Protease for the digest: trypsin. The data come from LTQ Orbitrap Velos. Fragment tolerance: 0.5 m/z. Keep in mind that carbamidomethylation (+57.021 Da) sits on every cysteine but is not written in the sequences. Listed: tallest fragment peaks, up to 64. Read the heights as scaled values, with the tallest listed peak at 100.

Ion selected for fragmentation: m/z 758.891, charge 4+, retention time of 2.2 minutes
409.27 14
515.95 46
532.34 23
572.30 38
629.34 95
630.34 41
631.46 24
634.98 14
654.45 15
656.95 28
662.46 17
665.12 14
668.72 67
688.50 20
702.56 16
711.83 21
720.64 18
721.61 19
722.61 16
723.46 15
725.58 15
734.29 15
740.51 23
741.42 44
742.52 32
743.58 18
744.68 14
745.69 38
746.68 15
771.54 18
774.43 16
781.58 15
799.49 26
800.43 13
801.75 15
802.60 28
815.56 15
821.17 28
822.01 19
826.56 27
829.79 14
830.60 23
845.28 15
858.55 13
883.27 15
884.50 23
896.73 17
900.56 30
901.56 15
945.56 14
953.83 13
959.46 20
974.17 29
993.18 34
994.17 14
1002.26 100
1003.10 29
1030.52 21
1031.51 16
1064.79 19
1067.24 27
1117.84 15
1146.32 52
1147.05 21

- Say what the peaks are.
  y3 +YAR 409.27
y4 +Y 572.30
y5 +G 629.34
y7 +GL 799.49
y8 +T 900.56
y16^2 953.83
y17^2 +P 1002.26
y17^3 668.72
b7 774.43
b9 +AN 959.46
b10 +A 1030.52
b10^2 515.95
b18^2 974.17
b19^2 +W 1067.24
b20^2 +T 1117.84
b21^2 +G 1146.32
y5 M+1 630.34
y7 M+1 800.43
y8 M+1 901.56
b10 M+1 1031.51

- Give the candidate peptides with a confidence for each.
  FPTVTDLANAPLDEVLHLWTGLGYYAR
Certainty: very strong, 99%